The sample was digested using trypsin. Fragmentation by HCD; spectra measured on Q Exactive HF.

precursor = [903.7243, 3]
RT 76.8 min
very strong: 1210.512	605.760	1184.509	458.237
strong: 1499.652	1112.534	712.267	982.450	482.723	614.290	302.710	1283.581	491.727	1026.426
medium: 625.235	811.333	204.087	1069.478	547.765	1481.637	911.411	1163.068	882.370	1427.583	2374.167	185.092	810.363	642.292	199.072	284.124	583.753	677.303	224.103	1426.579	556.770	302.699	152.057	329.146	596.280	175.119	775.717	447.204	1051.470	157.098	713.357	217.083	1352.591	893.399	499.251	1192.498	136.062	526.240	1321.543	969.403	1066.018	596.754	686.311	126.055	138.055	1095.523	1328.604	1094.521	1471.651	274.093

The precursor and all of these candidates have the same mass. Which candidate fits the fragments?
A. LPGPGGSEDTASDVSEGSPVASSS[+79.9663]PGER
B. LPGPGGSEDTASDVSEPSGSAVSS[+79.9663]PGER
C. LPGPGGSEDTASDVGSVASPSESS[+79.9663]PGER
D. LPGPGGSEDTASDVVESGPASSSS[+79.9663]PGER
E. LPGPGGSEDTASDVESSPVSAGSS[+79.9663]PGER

B, which is LPGPGGSEDTASDVSEPSGSAVSS[+79.9663]PGER.

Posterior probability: 0.95
Assigned peaks: [(157.098, "PS-CO internal"), (175.119, "y1"), (185.092, "PS internal"), (199.072, "SE-H2O internal"), (217.083, "SE internal"), (284.124, "PGE internal"), (329.146, "PSGS internal"), (458.237, "y4"), (499.251, "PSGSAV internal"), (556.770, "y12-H3PO4++"), (596.754, "y12-H2O++"), (605.760, "y12++"), (614.290, "y6-H3PO4"), (625.235, "y5"), (712.267, "y6"), (713.357, "y7-H3PO4"), (810.363, "b9"), (811.333, "y7"), (882.370, "y8"), (893.399, "b10-H2O"), (911.411, "b10"), (969.403, "y9"), (982.450, "b11"), (1026.426, "y10"), (1051.470, "b12-H2O"), (1069.478, "b12"), (1112.534, "y12-H3PO4"), (1184.509, "b13"), (1192.498, "y12-H2O"), (1210.512, "y12"), (1283.581, "b14"), (1321.543, "y13-H2O"), (1328.604, "y14-H3PO4"), (1352.591, "b15-H2O"), (1426.579, "y14"), (1427.583, "y14 isotope"), (1471.651, "a16"), (1481.637, "b16-H2O"), (1499.652, "b16")]